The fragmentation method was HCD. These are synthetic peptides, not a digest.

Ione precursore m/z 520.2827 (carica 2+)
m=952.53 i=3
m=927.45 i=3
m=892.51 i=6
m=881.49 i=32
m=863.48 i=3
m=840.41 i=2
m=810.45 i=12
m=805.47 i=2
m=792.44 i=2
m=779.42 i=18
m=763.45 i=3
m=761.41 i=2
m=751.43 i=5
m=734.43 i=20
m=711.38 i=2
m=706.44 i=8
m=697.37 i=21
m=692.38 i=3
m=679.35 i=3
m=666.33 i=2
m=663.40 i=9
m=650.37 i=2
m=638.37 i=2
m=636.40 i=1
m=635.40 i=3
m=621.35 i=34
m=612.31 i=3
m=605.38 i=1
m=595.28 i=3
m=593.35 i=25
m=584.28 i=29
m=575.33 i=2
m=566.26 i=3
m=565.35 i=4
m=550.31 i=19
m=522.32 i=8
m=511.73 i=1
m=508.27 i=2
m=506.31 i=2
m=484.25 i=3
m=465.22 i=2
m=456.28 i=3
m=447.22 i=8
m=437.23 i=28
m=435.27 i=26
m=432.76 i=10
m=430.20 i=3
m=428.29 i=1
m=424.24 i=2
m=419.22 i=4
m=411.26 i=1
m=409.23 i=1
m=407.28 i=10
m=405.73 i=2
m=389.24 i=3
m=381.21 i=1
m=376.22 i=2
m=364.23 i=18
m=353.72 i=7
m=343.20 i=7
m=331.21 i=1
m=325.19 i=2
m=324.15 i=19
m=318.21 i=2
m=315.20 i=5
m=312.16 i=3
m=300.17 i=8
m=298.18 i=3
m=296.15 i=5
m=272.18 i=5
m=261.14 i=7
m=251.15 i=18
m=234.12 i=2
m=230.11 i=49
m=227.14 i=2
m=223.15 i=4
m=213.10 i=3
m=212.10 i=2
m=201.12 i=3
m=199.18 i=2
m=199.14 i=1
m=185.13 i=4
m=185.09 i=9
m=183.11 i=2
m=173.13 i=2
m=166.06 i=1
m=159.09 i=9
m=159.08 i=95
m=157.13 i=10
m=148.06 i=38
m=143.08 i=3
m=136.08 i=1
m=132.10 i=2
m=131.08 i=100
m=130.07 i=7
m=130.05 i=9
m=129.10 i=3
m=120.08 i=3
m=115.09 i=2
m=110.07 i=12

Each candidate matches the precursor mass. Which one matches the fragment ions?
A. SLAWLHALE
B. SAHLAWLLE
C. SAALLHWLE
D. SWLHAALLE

C, namely SAALLHWLE.

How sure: 99%
Assignments:
ion	m/z
immonium H	110.07
int AA-CO	115.09
y1-H2O	130.05
a2	131.08
int AA	143.08
y1	148.06
int AL-CO	157.13
b2	159.08
immonium W	159.09
int AL	185.13
b3-H2O	212.10
int LH-CO	223.15
b3	230.11
int LH	251.15
y2	261.14
int WL-CO	272.18
int HW-CO	296.15
int WL	300.17
a4	315.20
int HW	324.15
b4-H2O	325.19
b4	343.20
int LLH	364.23
b7-H2O++	381.21
y6++	405.73
a5	428.29
int ALLH	435.27
int LHW	437.23
y3	447.22
b5	456.28
int LLHW	550.31
b6-H2O	575.33
y4	584.28
y5-H2O	679.35
y5	697.37
a7	751.43
b7-H2O	761.41
b7	779.42
y6-H2O	792.44
y6	810.45
y7-H2O	863.48
y7	881.49
b8	892.51
y8	952.53